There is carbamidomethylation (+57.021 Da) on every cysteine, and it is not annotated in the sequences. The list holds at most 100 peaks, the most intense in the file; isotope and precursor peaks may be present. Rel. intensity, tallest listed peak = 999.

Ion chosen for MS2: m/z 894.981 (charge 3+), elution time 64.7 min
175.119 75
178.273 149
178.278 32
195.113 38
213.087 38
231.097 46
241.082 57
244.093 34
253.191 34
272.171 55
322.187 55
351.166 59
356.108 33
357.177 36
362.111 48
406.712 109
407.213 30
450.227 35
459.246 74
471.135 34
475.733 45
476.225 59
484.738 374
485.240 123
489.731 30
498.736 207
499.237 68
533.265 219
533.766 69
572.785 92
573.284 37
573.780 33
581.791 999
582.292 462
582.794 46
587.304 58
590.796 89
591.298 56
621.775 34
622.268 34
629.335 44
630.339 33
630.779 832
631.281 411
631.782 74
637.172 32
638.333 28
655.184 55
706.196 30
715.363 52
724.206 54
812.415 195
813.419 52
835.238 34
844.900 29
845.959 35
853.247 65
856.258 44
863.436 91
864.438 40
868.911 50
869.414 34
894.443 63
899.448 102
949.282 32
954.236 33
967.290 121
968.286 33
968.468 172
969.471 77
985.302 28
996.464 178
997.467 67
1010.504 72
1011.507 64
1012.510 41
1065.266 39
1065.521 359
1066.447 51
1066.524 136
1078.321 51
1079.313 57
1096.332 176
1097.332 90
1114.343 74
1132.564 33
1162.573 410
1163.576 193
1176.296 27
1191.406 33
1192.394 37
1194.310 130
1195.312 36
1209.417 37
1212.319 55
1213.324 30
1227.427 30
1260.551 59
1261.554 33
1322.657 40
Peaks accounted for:
| m/z | ion |
|---|---|
| 581.791 | y10-H3PO4++ |
| 630.779 | y10++ |
| 582.292 | y10-H3PO4++ iso1 |
| 631.281 | y10++ iso1 |
| 1162.573 | y10-H3PO4 |
| 484.738 | y8-H3PO4++ |
| 1065.521 | y9-H3PO4 |
| 533.265 | y9-H3PO4++ |
| 812.415 | y6 |
| 1163.576 | y10-H3PO4 iso1 |
| 968.468 | y8-H3PO4 |
| 1066.524 | y9-H3PO4 iso1 |
| 485.240 | y8-H3PO4++ iso1 |
| 406.712 | y6++ |
| 899.448 | y7 |
| 969.471 | y8-H3PO4 iso1 |
| 175.119 | y1 |
| 459.246 | y3 |
| 631.782 | y10++ iso2 |
| 533.766 | y9-H3PO4++ iso1 |
| 1260.551 | y10 |
| 587.304 | y4 |
| 241.082 | b2-H2O |
| 322.187 | y2 |
| 1212.319 | b10-H3PO4 |
| 813.419 | y6 iso1 |
| 715.363 | y5 |
| 1066.447 | y8 |
| 362.111 | PPS(ph) internal |
| 231.097 | a2 |
| 582.794 | y10-H3PO4++ iso2 |
| 195.113 | PP internal |
| 357.177 | NEL internal |
| 450.227 | y7++ |
| 621.775 | y10-H2O++ |
| 622.268 | y10-NH3++ |
| 471.135 | b4-H2O |
| 244.093 | EN internal |
| 1261.554 | y10 iso1 |
| 356.108 | b3-H2O |
| 407.213 | y6++ iso1 |
| 1213.324 | b10-H3PO4 iso1 |
| 638.333 | y11-H3PO4++ |
Possible identities:
#1 EEDDS(ph)DS(ph)ENELPPS(ph)SPQQHFR - 0.90
Calculated monoisotopic mass: 2681.9197 Da | Intensity explained: 66% | Bonds covered: 9 of 20 | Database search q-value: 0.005 | Order taken from the database: E1-L11

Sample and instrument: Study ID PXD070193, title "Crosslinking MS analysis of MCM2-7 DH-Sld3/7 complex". This sample is of Saccharomyces cerevisiae origin. Conditions of this sample: run type: fraction series; material: purified MCM2-7 double hexamer-Sld3/Sld7 protein complex; treatment: BS3 crosslinking; dose: 5 mM BS3; extract: tryptic peptides, size exclusion enriched crosslinked peptides; fraction: SEC fraction 10. Protein cleavage by trypsin. MS/MS acquired on Orbitrap Fusion Lumos.